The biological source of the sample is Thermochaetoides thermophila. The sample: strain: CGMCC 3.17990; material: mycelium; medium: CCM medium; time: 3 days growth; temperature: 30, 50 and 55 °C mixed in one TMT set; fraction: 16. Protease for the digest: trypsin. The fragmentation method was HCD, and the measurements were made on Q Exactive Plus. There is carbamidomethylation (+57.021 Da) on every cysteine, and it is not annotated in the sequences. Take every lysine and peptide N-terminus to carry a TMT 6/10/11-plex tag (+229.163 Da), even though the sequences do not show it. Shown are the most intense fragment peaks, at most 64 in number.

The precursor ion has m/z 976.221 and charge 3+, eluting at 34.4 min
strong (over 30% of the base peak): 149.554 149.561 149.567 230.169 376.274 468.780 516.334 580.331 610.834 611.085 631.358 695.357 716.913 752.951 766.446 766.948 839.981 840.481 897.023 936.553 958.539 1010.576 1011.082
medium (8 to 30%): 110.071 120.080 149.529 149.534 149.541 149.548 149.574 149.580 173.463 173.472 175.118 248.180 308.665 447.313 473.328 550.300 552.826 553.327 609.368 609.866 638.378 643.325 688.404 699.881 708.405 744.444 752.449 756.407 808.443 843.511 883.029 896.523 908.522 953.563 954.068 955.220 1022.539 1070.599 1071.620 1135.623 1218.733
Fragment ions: y1 +K = 376.274, y3 +GM[Oxidation] = 580.331, y4 +N[Deamidated] = 695.357, y5 +L = 808.443, y7 +DV = 1022.539, y8 +L = 1135.623, b4 = 936.553, b4^2 = 468.780, b6^2 +PA = 552.826, b7^2 +I = 609.368, b9^2 +GT = 688.404, b10^2 +G = 716.913, b11^2 +V = 766.446, b12^2 +F = 839.981, b13^2 +L = 896.523, b15^2 +LD = 1010.576, y3-CH4SO = 516.334, y4-CH4SO = 631.358, y5-CH4SO = 744.444, y6-CH4SO = 843.511, y7-CH4SO = 958.539, y8-CH4SO = 1071.620, b10-NH3^2 = 708.405, imm(F) = 120.080, cleaved tag = 230.169, b6^2 iso1 = 553.327, b11^2 iso1 = 766.948, b12^2 iso1 = 840.481, b13^2 iso1 = 897.023, b15^2 iso1 = 1011.082
Peptide candidates:
1. SFKDPAIGTGVFLLDVLN[Deamidated]GM[Oxidation]K - 99%
Molecular formula: C126[13C]12H223N26[15N]3O37S
Theoretical neutral mass: 2925.6494 Da
Explained intensity: 61%
Backbone bonds with an ion: 14 of 20
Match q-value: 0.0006
Protein: Fimbrin (CTHT_0045270, G0S9B9)
Measured neutral mass: 2925.641 Da